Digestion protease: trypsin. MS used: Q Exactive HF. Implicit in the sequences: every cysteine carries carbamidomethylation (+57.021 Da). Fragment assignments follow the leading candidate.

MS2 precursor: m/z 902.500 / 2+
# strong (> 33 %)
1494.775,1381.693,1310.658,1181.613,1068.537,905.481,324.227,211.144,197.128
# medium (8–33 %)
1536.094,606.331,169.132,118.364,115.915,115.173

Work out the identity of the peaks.
| m/z | ion |
|---|---|
| 606.331 | y5 |
| 905.481 | y8 +GIE |
| 1068.537 | y9 +Y |
| 1181.613 | y10 +I |
| 1310.658 | y11 +E |
| 1381.693 | y12 +A |
| 1494.775 | y13 +L |
| 197.128 | b2 +VP |
| 169.132 | a2 |
| 211.144 | int. PL |
| 324.227 | int. PLL |

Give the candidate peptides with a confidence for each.
1. VPLLAEIYGIEGNIFR, almost certain

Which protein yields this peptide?
Neutral alpha-glucosidase C (GANC, Q8TET4), residues 68 to 83.